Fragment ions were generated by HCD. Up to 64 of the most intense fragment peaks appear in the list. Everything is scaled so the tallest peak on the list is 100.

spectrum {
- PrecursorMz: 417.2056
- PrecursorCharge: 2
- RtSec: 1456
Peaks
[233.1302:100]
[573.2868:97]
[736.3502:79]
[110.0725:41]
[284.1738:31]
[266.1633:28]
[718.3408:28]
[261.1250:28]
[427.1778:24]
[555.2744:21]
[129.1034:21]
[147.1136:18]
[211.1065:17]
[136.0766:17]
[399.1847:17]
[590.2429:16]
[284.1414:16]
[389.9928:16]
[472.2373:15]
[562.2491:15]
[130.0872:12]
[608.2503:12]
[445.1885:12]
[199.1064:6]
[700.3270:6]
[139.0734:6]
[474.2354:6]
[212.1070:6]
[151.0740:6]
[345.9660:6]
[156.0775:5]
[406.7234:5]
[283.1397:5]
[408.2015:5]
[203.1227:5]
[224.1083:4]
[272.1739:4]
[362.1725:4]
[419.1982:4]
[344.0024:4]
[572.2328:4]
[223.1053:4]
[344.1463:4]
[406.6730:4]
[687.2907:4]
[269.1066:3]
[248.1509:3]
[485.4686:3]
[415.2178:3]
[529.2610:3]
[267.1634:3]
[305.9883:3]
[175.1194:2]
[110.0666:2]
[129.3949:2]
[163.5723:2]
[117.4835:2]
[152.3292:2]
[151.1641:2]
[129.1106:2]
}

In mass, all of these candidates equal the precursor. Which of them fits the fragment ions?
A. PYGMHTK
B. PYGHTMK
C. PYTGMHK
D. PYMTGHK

Answer: C

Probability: 99%
Identified fragments: 147.1136 [y1]; 284.1738 [y2]; 415.2178 [y3]; 472.2373 [y4]; 573.2868 [y5]; 736.3502 [y6]; 261.1250 [b2]; 362.1725 [b3]; 419.1982 [b4]; 687.2907 [b6]; 129.1034 [y1-H2O]; 130.0872 [y1-NH3]; 266.1633 [y2-H2O]; 555.2744 [y5-H2O]; 718.3408 [y6-H2O]; 233.1302 [a2]; 408.2015 [parent-H2O++]; 269.1066 [int(MH)]; 427.1778 [int(TGMH)]; 110.0725 [H immonium]; 136.0766 [Y immonium]